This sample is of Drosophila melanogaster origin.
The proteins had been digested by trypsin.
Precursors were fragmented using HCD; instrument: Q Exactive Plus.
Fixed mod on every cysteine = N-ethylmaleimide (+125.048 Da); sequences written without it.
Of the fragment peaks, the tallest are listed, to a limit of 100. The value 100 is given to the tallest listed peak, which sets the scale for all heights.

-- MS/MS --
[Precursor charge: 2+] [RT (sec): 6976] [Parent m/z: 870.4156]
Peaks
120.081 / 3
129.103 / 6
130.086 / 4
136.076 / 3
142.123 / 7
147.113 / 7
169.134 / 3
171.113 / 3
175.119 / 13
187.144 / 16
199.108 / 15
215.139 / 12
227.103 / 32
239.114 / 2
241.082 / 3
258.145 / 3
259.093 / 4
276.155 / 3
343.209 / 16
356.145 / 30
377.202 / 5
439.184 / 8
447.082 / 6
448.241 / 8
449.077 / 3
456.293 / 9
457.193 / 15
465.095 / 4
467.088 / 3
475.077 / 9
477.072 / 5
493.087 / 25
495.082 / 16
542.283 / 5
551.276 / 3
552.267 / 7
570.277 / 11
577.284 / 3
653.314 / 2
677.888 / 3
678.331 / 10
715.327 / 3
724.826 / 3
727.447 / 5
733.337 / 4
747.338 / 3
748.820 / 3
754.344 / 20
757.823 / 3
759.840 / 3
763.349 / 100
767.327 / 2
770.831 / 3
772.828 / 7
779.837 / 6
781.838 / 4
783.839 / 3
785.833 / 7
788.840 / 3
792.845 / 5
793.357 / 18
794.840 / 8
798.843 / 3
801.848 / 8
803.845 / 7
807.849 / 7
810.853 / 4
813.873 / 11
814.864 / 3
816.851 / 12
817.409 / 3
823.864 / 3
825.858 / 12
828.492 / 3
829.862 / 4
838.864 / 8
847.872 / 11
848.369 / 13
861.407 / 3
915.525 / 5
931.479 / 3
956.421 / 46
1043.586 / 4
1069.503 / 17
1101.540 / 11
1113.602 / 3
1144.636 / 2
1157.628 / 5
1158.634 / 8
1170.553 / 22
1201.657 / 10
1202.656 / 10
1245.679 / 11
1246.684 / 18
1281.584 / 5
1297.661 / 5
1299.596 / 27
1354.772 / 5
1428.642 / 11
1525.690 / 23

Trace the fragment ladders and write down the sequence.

The neutral mass of the precursor (m/z 870.4156, 2+) is 1738.817 Da.

For the y series, read from the C-terminus and start from water plus a proton (19.018):
y1 147.113: +128.095 = K
y2 276.155: +129.042 = E
y3 377.202: +101.047 = T
y4 448.241: +71.039 = A
y5 577.284: +129.043 = E
y6 678.331: +101.047 = T
y7 793.357: +115.026 = D
y8 956.421: +163.064 = Y
y9 1069.503: +113.082 = L/I
y10 1170.553: +101.050 = T
y11 1299.596: +129.043 = E
y12 1428.642: +129.046 = E
y13 1525.690: +97.048 = P
Going from the last y ion to the whole peptide (MH+): 214.13 = a gap that may be L/I + T (this step gives no order)

b ions read from the N-terminal end; the starting point is a proton (1.007):
b2 215.139: +214.132 = a gap that may be L/I + T (this step gives no order)
b? 570.277: +355.138 = a gap (residues unknown)

That gives <214.132>PEETLYDTEATEK; these steps do not settle the rest. Read L as L or I.

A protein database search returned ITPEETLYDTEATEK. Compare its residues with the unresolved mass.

214.132 Da is IT, whose residues add up to 214.132.
Whole peptide: calculated 1738.815 Da, measured 1738.817.

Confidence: very strong, 99%
Ions assigned:
ion	m/z
y1-H2O	129.103
y1-NH3	130.086
immonium Y	136.076
y1	147.113
TP-CO internal	171.113
a2	187.144
TP internal	199.108
b2	215.139
PE internal	227.103
EE-H2O internal	241.082
y2-H2O	258.145
EE internal	259.093
y2	276.155
PEE internal	356.145
y3	377.202
y4	448.241
TPEE internal	457.193
a5	542.283
b5-H2O	552.267
b5	570.277
y5	577.284
b6-H2O	653.314
y6	678.331
PEETLY internal	733.337
y13-H2O²⁺	754.344
y13²⁺	763.349
y7	793.357
y14²⁺	813.873
prec-H2O²⁺	861.407
y8	956.421
y9	1069.503
y10	1170.553
y11-H2O	1281.584
y11	1299.596
y12	1428.642
y13	1525.690